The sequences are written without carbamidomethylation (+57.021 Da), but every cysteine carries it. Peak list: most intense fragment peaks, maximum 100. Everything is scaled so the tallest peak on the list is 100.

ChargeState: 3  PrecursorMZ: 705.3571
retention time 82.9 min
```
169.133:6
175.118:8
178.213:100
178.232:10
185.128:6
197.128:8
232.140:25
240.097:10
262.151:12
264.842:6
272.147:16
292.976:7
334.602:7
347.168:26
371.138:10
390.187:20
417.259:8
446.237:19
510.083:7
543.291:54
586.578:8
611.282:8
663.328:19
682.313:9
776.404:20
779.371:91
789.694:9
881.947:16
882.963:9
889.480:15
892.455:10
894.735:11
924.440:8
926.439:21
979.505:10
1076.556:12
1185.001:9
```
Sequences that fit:
- LAVQK[+114.0429]YEELFPAFSDSR (confidence 90%)
Mods: a diglycine remnant of ubiquitin on K5
Elemental formula: C96H144N24O30
Matched intensity: 27%
Protein's organism: Homo sapiens
Residues the ladder does not order: L1-A2, V3-L9, F13-D15
Assigned peaks:
y1	175.118
b2	185.128
y2	262.151
y7++	390.187
y5	611.282
y6	682.313
y7	779.371
y8	926.439

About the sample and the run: Source species: Homo sapiens. The study maps ubiquitylation sites in the ubiquitin ligase mysterin by ubiquitin remnant (K-ε-GG) profiling. HEK293T cells transiently expressed FLAG-tagged wild-type mysterin or its RING finger, RZ finger, ATPase, or combined mutants, or an empty mock control, each in duplicate. Sample conditions: strain: HEK293T; material: cells; genotype: mysterin RING finger mutant (H4014N) overexpression; extract: K-ε-GG ubiquitin remnant peptide enrichment. Protease used: trypsin. Fragment spectra were generated by HCD and measured on Orbitrap Fusion Lumos.